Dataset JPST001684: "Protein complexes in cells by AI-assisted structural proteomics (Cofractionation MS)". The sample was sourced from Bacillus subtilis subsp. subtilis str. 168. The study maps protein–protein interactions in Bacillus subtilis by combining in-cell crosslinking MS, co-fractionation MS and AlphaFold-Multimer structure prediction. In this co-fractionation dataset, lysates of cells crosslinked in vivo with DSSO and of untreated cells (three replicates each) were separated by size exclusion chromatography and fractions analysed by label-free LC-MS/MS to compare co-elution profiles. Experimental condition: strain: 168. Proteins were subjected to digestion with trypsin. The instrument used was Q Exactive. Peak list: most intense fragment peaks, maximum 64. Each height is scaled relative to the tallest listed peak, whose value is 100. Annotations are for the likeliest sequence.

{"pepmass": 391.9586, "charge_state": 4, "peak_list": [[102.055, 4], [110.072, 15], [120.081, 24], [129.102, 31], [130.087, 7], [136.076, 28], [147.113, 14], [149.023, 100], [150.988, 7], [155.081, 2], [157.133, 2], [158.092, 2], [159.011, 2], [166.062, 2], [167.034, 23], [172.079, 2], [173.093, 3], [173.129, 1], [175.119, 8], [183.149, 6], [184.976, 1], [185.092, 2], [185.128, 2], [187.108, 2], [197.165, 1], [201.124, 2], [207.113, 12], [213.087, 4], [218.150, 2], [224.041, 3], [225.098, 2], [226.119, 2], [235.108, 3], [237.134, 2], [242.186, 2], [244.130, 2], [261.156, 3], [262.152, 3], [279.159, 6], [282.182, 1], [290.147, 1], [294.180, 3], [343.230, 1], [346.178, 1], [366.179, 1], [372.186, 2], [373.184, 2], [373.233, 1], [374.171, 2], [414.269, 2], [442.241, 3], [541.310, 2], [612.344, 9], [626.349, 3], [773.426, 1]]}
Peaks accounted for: 147.113 [y1 +K], 261.156 [y2 +N], 242.186 [b2 +KL], 343.230 [b3 +T], 414.269 [b4 +A], 129.102 [y1-18], 130.087 [y1-17], 244.130 [y2-17], 372.186 [y3-17], 366.179 [int(VHE)], 102.055 [Imm-E], 110.072 [Imm-H], 120.081 [Imm-F], 136.076 [Imm-Y]
Top hit: KLTAFVHEYSQNK (strong)
Modifications: none | Chemical formula: C71H109N19O21 | Theoretical neutral mass: 1563.8045 Da | Matched intensity: 36% | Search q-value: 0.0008 | Protein match: Uroporphyrinogen decarboxylase (hemE, P32395) | Protein's organism: Bacillus subtilis | Precursor neutral mass: 1563.805 Da | Order taken from the database: K1-L2, F5-Q11